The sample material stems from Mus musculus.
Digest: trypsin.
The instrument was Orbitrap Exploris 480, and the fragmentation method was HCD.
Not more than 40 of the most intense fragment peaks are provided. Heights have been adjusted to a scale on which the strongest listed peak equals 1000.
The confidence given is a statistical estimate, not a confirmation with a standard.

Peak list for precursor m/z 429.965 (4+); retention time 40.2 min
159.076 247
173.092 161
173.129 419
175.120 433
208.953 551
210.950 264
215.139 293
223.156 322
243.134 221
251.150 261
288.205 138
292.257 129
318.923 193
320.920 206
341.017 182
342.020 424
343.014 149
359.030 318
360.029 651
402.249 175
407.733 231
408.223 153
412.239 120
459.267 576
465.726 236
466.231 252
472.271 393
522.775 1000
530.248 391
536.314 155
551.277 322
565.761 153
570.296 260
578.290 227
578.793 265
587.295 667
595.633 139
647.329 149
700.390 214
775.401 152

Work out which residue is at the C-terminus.
Arginine, symbol R.

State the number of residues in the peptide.
The peptide has 17 residues.

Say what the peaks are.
{"y1 +R": 175.120, "y2 +L": 288.205, "y4 +GG": 402.249, "y5 +G": 459.267, "b2 +HL": 251.150, "b9²⁺": 465.726, "b10²⁺ +E": 530.248, "b11²⁺ +A": 565.761, "y6-NH3": 570.296, "a2": 223.156, "b9²⁺+i": 466.231}

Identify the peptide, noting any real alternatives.
HLLGAEHGDEAQGGGLR [0.99]